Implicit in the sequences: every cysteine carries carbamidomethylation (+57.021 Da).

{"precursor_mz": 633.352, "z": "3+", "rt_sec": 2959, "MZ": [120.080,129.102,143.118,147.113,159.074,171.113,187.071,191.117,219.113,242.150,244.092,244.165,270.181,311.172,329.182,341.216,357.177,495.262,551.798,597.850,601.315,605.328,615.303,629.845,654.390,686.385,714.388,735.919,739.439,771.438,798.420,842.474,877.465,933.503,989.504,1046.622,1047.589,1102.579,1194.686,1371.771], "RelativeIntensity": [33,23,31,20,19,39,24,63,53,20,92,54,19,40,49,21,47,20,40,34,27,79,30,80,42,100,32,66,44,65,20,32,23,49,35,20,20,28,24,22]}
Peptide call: ADGLAVIGVLM[Oxidation]KVGEANPK, 99%
Mods: oxidation on M11; Molecular formula: C83H144N22O26S; Calculated monoisotopic mass: 1897.0343 Da; Share of listed intensity explained: 71%; Protein match: Carbonic anhydrase 1 (CA1, P00915); Protein positions: 139-157; Neutral mass: 1897.034 Da
Identified fragments: {"129.102": "y1-H2O", "143.118": "GL-CO internal", "147.113": "y1", "159.074": "a2", "171.113": "GL internal", "187.071": "b2", "242.150": "GLA internal", "244.092": "b3", "244.165": "y2", "270.181": "VIG internal", "329.182": "a4", "341.216": "GLAV internal", "357.177": "b4", "495.262": "y9^2", "551.798": "y10^2", "615.303": "y6", "629.845": "y12^2", "654.390": "y13-CH4SO^2", "686.385": "y13^2", "714.388": "y7", "735.919": "y14^2", "739.439": "y15-CH4SO^2", "771.438": "y15^2", "842.474": "y8", "989.504": "y9", "1102.579": "y10", "1194.686": "y12-CH4SO", "1371.771": "y13"}

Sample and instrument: Origin (species): Homo sapiens. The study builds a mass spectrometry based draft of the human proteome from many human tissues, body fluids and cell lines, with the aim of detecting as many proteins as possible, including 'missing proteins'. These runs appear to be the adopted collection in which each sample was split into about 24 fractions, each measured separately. Proteolysis was carried out with trypsin. These are HCD spectra.